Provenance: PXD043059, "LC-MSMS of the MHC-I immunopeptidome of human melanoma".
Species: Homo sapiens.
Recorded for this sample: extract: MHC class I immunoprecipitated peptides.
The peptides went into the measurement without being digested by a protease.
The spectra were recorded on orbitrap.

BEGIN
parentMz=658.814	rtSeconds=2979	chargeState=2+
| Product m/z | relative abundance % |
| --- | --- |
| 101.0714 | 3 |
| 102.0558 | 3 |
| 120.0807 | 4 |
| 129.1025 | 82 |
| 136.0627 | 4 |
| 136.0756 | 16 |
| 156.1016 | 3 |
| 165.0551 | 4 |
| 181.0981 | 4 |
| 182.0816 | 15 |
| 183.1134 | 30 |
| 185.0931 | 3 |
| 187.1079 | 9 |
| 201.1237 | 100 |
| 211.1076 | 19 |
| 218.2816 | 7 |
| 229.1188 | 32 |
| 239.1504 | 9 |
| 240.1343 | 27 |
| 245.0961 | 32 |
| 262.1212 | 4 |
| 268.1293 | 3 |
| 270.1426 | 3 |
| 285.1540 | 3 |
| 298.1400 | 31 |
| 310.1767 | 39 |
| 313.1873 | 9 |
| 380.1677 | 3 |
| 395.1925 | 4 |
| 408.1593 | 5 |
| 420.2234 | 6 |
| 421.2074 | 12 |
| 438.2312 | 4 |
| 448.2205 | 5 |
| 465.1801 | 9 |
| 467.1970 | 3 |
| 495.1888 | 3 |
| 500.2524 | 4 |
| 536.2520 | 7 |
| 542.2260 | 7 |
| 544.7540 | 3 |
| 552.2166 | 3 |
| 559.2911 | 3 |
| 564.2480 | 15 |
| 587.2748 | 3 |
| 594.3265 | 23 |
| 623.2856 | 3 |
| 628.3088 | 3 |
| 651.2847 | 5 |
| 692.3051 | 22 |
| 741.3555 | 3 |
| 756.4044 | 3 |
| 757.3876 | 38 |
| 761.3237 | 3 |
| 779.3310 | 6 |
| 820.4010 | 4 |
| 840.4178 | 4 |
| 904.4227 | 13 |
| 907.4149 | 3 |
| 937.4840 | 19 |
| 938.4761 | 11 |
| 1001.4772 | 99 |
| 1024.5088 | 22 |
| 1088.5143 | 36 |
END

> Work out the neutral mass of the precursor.
1315.613 Da, calculated as (m/z − 1.00728) × 2.

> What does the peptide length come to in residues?
11 amino acid residues.

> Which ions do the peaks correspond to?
{"182.0816": "y_1 +Y", "310.1767": "y_2 +K", "438.2312": "y_3 +Q", "594.3265": "y_5 +GV", "757.3876": "y_6 +Y", "904.4227": "y_7 +M(ox)", "1001.4772": "y_8 +P", "1088.5143": "y_9 +S", "544.7540": "y_9²⁺", "229.1188": "b_2 +EV", "420.2234": "y_3-H2O", "421.2074": "y_3-NH3", "937.4840": "y_8-CH4SO", "1024.5088": "y_9-CH4SO", "536.2520": "y_9-NH3²⁺", "211.1076": "b_2-H2O", "298.1400": "b_3-H2O", "395.1925": "b_4-H2O", "542.2260": "b_5-H2O", "102.0558": "a_1", "201.1237": "a_2", "185.0931": "internal-SP", "187.1079": "internal-VS", "245.0961": "internal-PM(ox)", "285.1540": "internal-GVQ", "408.1593": "internal-PM(ox)Y", "448.2205": "internal-YGVQ", "465.1801": "internal-PM(ox)YG", "467.1970": "internal-M(ox)YGV", "495.1888": "internal-SPM(ox)Y", "564.2480": "internal-PM(ox)YGV", "692.3051": "internal-PM(ox)YGVQ", "101.0714": "imm. Q", "136.0756": "imm. Y"}

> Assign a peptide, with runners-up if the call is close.
1. EVSPM(ox)YGVQKY (near certain, 99%)

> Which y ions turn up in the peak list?
y1, y2, y3, y5, y6, y7, y8 and y9.

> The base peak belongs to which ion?
m/z 201.1237 = a_2; the first 2 residues (EV), charge 1+, minus CO.

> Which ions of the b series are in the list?
b2.

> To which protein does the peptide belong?
Growth hormone-inducible transmembrane protein (GHITM, Q9H3K2), residues 303 to 313.